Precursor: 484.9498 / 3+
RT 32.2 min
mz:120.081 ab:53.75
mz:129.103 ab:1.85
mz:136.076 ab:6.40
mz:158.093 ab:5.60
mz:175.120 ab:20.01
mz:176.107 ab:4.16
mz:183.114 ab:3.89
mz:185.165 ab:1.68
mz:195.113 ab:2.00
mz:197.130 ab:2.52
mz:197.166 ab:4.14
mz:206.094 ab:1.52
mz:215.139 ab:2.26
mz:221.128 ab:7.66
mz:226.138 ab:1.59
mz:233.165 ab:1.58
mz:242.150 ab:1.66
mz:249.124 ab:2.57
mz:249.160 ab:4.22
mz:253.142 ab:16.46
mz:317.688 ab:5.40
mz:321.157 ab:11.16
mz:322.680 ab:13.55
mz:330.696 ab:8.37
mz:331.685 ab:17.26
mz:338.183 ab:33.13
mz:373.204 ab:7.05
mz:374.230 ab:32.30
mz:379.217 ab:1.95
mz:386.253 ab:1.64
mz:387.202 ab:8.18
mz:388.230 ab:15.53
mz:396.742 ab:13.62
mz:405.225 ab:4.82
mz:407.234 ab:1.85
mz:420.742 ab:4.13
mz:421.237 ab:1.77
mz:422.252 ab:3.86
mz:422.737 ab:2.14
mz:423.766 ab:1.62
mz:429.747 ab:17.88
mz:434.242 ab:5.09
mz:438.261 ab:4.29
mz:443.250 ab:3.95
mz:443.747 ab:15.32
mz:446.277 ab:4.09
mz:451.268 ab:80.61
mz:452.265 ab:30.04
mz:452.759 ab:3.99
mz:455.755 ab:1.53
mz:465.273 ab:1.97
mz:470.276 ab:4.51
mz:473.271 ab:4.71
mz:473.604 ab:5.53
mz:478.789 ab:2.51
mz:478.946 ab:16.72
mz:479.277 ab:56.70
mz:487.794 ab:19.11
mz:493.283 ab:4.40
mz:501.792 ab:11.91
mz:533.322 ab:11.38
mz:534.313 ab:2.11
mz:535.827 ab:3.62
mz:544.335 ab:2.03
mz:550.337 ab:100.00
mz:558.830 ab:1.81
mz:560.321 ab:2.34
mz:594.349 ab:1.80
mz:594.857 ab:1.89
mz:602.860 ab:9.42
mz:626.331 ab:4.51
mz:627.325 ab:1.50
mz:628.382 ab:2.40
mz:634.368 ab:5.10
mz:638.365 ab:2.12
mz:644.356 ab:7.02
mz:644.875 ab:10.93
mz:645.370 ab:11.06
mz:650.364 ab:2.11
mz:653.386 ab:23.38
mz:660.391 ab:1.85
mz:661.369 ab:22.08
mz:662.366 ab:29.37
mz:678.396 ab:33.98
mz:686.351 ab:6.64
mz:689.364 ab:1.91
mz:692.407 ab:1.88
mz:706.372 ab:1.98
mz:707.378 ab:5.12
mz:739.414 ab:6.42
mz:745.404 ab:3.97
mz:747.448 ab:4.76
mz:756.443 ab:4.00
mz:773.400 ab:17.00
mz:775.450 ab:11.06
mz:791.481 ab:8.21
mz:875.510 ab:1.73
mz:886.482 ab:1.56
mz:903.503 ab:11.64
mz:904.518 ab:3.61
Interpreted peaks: 175.120 y1 +R | 338.183 y2 +Y | 451.268 y3 +L | 226.138 y3++ | 550.337 y4 +V | 678.396 y5 +Q | 791.481 y6 +L | 602.860 y9++ +RKE | 653.386 y10++ +T | 249.124 b2 +FT | 405.225 b3 +R | 533.322 b4 +K | 662.366 b5 +E | 331.685 b5++ | 775.450 b6 +L | 388.230 b6++ | 903.503 b7 +Q | 501.792 b8++ +V | 158.093 y1-NH3 | 321.157 y2-NH3 | 434.242 y3-NH3 | 661.369 y5-NH3 | 594.349 y9-NH3++ | 644.875 y10-NH3++ | 644.356 b5-H2O | 322.680 b5-H2O++ | 886.482 b7-NH3 | 443.250 b7-H2O++ | 443.747 b7-NH3++ | 493.283 b8-NH3++ | 221.128 a2 | 634.368 a5 | 747.448 a6 | 875.510 a7 | 478.946 p-H2O+++ | 479.277 p-NH3+++ | 242.150 internal LQ | 386.253 internal TRK | 120.081 imm(F) | 136.076 imm(Y)
ID: FTRKELQVLYR, 0.99
PTMs: none | Formula: C67H109N19O17 | Calculated mass: 1451.8249 Da | Precursor mass error: +1.8 ppm | Intensity explained: 67% | Protein: A-type potassium channel modulatory protein KCNIP2 (KCNIP2, Q9NS61) | Location: 102-112 | Order not shown by the fragments: none

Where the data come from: The sample derives from Homo sapiens. Proteins were digested with trypsin. Fragmentation = HCD.